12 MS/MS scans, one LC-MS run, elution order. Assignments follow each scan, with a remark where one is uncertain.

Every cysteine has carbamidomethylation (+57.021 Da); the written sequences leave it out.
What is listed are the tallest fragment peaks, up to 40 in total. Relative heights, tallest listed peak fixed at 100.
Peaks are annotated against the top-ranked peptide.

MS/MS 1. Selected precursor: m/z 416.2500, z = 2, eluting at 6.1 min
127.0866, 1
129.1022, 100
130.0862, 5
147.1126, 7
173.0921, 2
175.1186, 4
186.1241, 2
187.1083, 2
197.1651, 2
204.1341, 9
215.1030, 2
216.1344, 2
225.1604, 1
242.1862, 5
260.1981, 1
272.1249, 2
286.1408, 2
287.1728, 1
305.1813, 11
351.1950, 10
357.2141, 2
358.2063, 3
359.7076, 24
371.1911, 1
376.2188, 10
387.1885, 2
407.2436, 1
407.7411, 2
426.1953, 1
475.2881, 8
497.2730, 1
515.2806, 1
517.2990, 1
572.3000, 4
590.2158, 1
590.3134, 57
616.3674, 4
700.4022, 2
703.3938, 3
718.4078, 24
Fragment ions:
m/z 129.1022: y1-H2O
m/z 130.0862: y1-NH3
m/z 147.1126: y1
m/z 173.0921: internal AT
m/z 186.1241: y2-H2O
m/z 187.1083: y2-NH3
m/z 204.1341: y2
m/z 215.1030: internal DV
m/z 225.1604: b2-NH3
m/z 242.1862: b2
m/z 286.1408: internal DVA
m/z 287.1728: y3-H2O
m/z 305.1813: y3
m/z 351.1950: y7-NH3(2+)
m/z 357.2141: b3
m/z 358.2063: y4-H2O
m/z 359.7076: y7(2+)
m/z 376.2188: y4
m/z 387.1885: internal DVAT
m/z 407.2436: prec-H2O(2+)
m/z 407.7411: prec-NH3(2+)
m/z 475.2881: y5
m/z 572.3000: y6-H2O
m/z 590.3134: y6
m/z 700.4022: y7-H2O
m/z 718.4078: y7
Putative IDs:
1. IKDVATGK, probability 0.99
Mods: none | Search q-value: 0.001 | Stretches of unproven order: none

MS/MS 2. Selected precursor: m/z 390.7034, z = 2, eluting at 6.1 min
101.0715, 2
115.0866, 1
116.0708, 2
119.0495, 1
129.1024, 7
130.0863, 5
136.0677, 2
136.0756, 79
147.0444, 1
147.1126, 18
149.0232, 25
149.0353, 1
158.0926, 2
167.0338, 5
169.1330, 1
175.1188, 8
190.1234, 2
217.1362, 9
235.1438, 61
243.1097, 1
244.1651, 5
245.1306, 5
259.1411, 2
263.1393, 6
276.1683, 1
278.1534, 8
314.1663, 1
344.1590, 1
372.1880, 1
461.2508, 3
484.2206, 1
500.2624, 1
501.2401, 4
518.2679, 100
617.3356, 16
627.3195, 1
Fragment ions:
m/z 101.0715: imm Q
m/z 136.0756: imm Y
m/z 158.0926: y1-NH3
m/z 175.1188: y1
m/z 235.1438: a2
m/z 243.1097: internal GGQ
m/z 245.1306: b2-H2O
m/z 259.1411: y2-NH3
m/z 263.1393: b2
m/z 276.1683: y2
m/z 344.1590: internal GGQT
m/z 461.2508: y4
m/z 500.2624: y5-H2O
m/z 501.2401: y5-NH3
m/z 518.2679: y5
m/z 617.3356: y6
Putative IDs:
1. YVGGQTR, probability 0.90
Mods: none | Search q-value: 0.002 | Stretches of unproven order: G4-Q5

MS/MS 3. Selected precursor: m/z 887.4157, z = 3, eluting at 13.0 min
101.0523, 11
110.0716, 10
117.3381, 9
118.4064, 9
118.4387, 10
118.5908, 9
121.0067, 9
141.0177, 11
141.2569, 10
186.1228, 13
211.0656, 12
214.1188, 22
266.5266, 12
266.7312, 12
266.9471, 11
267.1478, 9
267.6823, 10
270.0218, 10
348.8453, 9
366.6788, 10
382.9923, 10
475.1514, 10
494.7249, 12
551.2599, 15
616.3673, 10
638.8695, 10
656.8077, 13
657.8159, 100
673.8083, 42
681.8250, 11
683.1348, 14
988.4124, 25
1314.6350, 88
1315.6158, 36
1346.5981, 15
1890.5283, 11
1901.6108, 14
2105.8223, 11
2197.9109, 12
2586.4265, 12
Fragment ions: nothing assigned
Putative IDs: no peptide assigned

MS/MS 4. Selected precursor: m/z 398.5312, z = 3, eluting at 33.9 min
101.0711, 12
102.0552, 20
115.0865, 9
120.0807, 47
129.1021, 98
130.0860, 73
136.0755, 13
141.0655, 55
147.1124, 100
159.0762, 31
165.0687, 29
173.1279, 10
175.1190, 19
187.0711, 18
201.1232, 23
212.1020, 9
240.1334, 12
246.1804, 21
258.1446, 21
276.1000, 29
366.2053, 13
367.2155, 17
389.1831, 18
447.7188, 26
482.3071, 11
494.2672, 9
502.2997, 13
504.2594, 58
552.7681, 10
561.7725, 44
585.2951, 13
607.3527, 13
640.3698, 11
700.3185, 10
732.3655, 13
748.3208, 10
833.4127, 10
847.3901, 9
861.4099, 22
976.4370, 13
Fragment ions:
m/z 102.0552: imm E
m/z 120.0807: imm F
m/z 129.1021: y1-H2O
m/z 130.0860: y1-NH3
m/z 147.1124: y1
m/z 159.0762: a2
m/z 187.0711: b2
m/z 258.1446: y2-H2O
m/z 447.7188: y7(2+)
m/z 504.2594: y8(2+)
m/z 552.7681: y9-H2O(2+)
m/z 561.7725: y9(2+)
Putative IDs:
1. ADLGREEFEK, probability 0.90
Mods: none | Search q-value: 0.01 | Stretches of unproven order: G4-E9

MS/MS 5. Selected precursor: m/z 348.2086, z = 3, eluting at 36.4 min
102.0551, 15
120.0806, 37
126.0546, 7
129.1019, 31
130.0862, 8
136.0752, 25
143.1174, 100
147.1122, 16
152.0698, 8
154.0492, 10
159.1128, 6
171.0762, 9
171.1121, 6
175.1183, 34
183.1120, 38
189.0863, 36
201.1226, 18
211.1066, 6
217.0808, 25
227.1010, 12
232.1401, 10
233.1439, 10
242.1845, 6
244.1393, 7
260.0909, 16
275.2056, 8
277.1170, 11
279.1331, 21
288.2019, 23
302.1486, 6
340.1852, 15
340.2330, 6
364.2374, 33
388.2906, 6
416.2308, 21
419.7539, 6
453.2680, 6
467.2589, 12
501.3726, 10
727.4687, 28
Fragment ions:
m/z 102.0551: imm E
m/z 129.1019: y1-H2O
m/z 130.0862: y1-NH3
m/z 147.1122: y1
m/z 159.1128: a2
m/z 275.2056: y2
m/z 364.2374: y6(2+)
m/z 388.2906: y3
m/z 419.7539: y7-H2O(2+)
m/z 501.3726: y4
m/z 727.4687: y6
Putative IDs:
1. VSEPELLKK, probability 0.90
Mods: none | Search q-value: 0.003 | Stretches of unproven order: V1-E3, P4-E5

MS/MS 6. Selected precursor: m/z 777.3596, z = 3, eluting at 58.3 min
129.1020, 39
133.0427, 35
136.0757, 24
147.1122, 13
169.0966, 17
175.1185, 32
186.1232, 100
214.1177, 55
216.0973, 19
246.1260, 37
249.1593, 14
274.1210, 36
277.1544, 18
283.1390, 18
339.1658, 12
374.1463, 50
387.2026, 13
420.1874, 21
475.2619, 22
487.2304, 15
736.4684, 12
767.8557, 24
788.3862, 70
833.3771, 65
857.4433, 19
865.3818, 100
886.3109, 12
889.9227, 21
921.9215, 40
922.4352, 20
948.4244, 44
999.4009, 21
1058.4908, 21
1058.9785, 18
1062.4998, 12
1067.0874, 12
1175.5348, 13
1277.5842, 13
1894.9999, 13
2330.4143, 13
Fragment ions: nothing assigned
Putative IDs: no confident match

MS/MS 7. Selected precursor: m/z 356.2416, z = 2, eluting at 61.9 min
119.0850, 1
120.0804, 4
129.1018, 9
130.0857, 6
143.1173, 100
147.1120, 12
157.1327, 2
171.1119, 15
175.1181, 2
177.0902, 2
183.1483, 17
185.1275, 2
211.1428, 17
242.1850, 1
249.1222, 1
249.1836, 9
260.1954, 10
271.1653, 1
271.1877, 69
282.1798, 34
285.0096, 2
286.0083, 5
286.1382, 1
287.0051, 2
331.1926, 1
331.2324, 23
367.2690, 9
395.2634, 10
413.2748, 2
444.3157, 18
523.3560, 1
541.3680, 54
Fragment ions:
m/z 129.1018: y1-H2O
m/z 130.0857: y1-NH3
m/z 143.1173: a2
m/z 147.1120: y1
m/z 157.1327: internal LA-CO
m/z 171.1119: b2
m/z 183.1483: internal LP-CO
m/z 185.1275: internal LA
m/z 211.1428: internal LP
m/z 242.1850: y2-H2O
m/z 260.1954: y2
m/z 271.1877: y5(2+)
m/z 282.1798: internal PLA
m/z 331.2324: y3
m/z 395.2634: internal LPLA
m/z 444.3157: y4
m/z 541.3680: y5
Putative IDs:
1. GLPLALK, probability 0.90
Mods: none | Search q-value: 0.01 | Stretches of unproven order: G1-L2

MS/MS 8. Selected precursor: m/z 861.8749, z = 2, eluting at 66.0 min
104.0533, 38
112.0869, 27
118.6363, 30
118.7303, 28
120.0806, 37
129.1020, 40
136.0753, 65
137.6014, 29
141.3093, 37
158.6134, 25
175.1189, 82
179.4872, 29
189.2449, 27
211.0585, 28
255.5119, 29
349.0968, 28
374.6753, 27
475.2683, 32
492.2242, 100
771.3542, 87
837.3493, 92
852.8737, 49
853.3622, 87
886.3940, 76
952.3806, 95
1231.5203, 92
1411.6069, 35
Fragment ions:
m/z 104.0533: imm M
m/z 112.0869: imm R-NH3
m/z 175.1189: y1
m/z 492.2242: y4
m/z 771.3542: b7
m/z 837.3493: y7
m/z 852.8737: prec-H2O(2+)
m/z 853.3622: prec-NH3(2+)
m/z 886.3940: b8
m/z 952.3806: y8
m/z 1231.5203: b11
Putative IDs:
1. REEAVADDVMDEMGR, probability 0.90
Mods: none | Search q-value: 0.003 | Stretches of unproven order: R1-D7, V9-D11, E12-G14

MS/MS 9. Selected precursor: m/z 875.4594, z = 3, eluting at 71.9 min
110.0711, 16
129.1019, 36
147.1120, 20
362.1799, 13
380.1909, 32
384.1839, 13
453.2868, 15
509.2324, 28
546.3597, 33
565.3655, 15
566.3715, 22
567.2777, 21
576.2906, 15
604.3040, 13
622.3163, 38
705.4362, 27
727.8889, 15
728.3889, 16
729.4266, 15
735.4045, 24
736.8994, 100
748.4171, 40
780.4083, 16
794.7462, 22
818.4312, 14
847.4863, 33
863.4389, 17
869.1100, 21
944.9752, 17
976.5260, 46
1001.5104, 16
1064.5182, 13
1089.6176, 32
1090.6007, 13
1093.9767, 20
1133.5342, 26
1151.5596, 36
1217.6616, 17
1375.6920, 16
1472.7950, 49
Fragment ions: nothing assigned
Putative IDs: no confident match

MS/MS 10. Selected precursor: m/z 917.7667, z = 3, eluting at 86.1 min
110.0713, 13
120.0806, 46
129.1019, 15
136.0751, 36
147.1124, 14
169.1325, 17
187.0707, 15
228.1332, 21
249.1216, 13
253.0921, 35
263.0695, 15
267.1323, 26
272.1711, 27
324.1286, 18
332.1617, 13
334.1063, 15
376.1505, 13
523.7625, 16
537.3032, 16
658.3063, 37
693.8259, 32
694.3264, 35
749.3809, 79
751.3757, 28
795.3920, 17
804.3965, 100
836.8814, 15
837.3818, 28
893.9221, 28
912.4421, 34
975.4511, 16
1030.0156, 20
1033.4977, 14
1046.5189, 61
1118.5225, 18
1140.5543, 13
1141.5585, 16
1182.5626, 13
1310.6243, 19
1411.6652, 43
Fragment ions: nothing assigned
Putative IDs: unidentified

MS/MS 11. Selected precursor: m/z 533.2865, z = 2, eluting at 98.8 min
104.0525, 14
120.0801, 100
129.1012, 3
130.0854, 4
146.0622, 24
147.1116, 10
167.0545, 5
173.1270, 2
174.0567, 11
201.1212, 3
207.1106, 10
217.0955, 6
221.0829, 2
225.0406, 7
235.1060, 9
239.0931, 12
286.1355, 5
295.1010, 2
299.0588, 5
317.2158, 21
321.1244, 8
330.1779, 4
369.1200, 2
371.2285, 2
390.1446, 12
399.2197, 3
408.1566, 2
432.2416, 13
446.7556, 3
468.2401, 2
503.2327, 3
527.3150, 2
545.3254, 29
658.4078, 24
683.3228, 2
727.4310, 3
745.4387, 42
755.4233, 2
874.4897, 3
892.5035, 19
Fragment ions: nothing assigned
Putative IDs: none found

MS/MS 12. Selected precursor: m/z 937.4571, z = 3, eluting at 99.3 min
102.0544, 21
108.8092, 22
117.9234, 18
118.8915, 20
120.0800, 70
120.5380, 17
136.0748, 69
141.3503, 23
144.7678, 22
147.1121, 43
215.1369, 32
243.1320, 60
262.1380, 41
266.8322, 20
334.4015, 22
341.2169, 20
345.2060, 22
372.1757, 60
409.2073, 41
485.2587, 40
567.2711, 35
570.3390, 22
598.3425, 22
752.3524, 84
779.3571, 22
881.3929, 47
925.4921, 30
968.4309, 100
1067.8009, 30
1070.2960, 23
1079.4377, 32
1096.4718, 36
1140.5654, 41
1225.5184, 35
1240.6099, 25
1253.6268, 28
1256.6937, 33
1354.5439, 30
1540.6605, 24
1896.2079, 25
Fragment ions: nothing assigned
Putative IDs: no peptide assigned

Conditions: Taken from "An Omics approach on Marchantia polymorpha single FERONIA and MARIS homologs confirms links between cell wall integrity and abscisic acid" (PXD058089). In terms of species, the sample is from Marchantia polymorpha. Sample conditions: run type: fraction series; material: thallus with rhizoids; pooled conditions: Tak-1, Tak-2, Mpfer-1, Mpmri-1; extract: strong cation exchange fractionation; fraction: SCX fraction 7. Protease for the digest: trypsin. Data were collected with HCD fragmentation on Q Exactive Plus.